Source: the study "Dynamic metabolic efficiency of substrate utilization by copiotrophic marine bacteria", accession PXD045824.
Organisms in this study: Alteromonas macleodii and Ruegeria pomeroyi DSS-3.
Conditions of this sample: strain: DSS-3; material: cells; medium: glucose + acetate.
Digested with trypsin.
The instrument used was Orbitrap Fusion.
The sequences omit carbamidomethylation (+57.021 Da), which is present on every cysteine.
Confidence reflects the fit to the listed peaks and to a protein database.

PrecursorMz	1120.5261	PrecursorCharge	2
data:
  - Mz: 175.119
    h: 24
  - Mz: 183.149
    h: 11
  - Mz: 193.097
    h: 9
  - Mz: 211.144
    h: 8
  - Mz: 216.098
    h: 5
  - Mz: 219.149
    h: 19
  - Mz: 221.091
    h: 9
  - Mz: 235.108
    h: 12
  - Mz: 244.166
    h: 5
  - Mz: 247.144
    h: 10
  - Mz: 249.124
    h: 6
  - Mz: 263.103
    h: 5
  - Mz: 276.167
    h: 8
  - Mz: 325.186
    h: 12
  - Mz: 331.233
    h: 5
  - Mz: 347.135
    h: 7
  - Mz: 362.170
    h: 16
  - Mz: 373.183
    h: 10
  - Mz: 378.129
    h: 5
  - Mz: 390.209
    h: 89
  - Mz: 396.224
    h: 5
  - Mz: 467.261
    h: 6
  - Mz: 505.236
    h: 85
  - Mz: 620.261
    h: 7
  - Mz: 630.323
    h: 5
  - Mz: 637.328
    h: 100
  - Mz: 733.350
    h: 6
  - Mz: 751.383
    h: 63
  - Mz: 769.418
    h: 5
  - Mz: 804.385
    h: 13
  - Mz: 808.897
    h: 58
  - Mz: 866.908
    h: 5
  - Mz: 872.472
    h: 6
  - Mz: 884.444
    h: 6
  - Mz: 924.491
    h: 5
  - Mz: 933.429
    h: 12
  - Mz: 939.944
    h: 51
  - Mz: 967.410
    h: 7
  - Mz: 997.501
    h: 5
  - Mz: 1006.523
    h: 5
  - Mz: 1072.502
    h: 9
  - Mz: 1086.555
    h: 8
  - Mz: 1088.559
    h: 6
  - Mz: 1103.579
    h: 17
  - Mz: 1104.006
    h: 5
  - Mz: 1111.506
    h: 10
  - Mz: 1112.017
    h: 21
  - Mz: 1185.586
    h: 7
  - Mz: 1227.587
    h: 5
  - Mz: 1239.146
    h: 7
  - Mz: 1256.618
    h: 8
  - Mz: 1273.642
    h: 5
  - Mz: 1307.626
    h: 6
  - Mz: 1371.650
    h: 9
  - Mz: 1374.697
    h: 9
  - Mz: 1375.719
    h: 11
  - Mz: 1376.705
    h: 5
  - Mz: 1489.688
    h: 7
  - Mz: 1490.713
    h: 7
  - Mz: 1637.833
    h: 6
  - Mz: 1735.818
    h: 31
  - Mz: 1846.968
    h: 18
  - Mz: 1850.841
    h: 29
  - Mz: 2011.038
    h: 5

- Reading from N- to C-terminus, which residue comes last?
  Arginine, R.

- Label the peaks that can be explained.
  - 175.119: y1 +R
- 276.167: y2 +T
- 390.209: y3 +N
- 505.236: y4 +D
- 620.261: y5 +D
- 733.350: y6 +I
- 804.385: y7 +A
- 933.429: y8 +E
- 1273.642: y11 +ALR
- 637.328: y11++
- 751.383: y13++ +LD
- 808.897: y14++ +D
- 939.944: y16++ +FD
- 247.144: b2 +FV
- 362.170: b3 +D
- 967.410: b8
- 1307.626: b11 +ALR
- 1735.818: b15
- 1850.841: b16 +D
- 373.183: y3-NH3
- 1072.502: y9-NH3
- 1185.586: y10-NH3
- 1256.618: y11-NH3
- 1371.650: y12-NH3
- 1489.688: b13-H2O
- 219.149: a2
- 1112.017: prec-NH3++
- 216.098: NT internal
- 235.108: DF-CO internal
- 263.103: DF internal
- 378.129: DFD internal

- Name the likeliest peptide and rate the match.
  FVDFDDLDALREAIDDNTR (firm, 99%)

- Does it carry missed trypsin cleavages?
  1 altogether: after R11.

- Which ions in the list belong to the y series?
  y1, y2, y3, y4, y5, y6, y7, y8, y11, y13, y14 and y16.